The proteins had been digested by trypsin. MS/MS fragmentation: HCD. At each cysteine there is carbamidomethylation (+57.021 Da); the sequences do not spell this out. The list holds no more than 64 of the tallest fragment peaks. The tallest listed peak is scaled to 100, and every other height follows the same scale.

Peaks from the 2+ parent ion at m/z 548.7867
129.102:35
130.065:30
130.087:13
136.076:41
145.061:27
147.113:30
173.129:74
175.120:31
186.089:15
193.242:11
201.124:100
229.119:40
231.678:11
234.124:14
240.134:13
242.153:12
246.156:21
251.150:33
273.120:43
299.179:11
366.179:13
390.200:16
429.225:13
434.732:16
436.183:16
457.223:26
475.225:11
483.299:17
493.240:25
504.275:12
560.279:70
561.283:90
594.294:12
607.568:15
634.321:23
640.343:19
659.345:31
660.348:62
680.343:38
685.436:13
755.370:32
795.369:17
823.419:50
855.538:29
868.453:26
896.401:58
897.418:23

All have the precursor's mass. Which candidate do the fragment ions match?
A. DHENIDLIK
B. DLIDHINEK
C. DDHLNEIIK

B; DLIDHINEK.

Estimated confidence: 99%
Interpreted peaks: {"y1-H2O": 129.102, "y1-NH3": 130.087, "y1": 147.113, "a2": 201.124, "b2": 229.119, "IDH internal": 366.179, "y3": 390.200, "y7 2+": 434.732, "b4": 457.223, "b5": 594.294, "y5": 640.343, "y6": 755.370, "y7": 868.453}